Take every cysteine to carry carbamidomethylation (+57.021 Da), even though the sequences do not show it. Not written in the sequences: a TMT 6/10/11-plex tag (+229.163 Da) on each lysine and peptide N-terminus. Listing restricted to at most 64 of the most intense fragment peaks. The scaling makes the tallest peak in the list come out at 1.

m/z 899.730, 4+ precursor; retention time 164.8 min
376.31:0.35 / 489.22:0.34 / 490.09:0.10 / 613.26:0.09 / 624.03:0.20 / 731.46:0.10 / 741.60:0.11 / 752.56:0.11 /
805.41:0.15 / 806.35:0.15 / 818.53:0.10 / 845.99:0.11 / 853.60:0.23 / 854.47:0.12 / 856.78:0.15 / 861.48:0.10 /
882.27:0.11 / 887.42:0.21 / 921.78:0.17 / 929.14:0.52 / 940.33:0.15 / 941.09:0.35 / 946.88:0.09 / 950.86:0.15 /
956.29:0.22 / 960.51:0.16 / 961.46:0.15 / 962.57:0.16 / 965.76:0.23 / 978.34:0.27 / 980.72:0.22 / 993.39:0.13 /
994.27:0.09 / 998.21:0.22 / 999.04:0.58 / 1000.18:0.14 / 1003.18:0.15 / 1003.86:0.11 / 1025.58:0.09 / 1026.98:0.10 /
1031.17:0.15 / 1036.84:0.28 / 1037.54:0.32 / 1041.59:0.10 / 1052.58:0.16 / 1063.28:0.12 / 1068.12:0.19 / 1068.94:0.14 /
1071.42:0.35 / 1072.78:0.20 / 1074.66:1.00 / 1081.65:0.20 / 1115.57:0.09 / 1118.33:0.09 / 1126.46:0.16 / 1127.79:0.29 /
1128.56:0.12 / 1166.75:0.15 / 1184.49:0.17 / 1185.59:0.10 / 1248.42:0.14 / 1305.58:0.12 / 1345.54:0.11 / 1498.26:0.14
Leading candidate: TLM[+15.9949]VDPSQEVQENYNFLLQLQEELLK (low, 60%); alternatively something unlisted (low, 40%)
Annotated peaks: 376.31 y1+ | 489.22 y2+ | 731.46 y4+ | 1126.46 y16++ | 805.41 b5+ | 1345.54 b10+ | 1071.42 b16++ | 1127.79 b17++ | 1184.49 b18++ | 1248.42 b19++ | 940.33 b14++ or y13++ | 490.09 y2+ isotope

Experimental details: This one is from Homo sapiens. Conditions of this sample: fraction: 18. The proteins were cleaved with trypsin. Spectra were acquired by CID fragmentation; the instrument was Orbitrap Fusion Lumos. Fragments were measured at unit resolution, so match them within 0.5 m/z.